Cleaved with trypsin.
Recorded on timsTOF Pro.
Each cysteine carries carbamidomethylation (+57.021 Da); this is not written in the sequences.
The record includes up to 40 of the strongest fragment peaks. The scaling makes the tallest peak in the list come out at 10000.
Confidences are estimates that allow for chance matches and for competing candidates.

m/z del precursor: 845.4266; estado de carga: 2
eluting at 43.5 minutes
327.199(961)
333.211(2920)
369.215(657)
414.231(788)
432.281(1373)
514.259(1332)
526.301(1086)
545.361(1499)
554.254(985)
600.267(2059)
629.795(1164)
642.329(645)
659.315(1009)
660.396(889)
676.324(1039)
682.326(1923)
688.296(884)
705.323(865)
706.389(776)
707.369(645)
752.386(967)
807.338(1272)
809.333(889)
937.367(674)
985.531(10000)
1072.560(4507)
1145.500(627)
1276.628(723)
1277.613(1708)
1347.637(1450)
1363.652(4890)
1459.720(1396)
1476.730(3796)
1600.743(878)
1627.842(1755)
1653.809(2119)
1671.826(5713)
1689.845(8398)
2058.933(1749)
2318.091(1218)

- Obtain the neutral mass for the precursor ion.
  Applying (m/z − 1.00728) × 2 yields 1688.839 Da.

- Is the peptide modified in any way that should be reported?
  Yes, oxidation on M6.

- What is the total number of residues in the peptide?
  Length: 16 residues.

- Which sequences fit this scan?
  VNLSGM(+15.99)SPNNDLVVSK
Confidence: very high, 99%

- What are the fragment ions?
  327.199 b3 | 333.211 y3 | 414.231 b4 | 432.281 y4 | 545.361 y5 | 554.254 PNNDL internal | 660.396 y6 | 682.326 y13²⁺ | 688.296 b7-NH3 | 705.323 b7 | 985.531 y9 | 1072.560 y10 | 1145.500 b11 | 1276.628 y12 | 1363.652 y13 | 1459.720 y14-NH3 | 1476.730 y14 | 1689.845 prec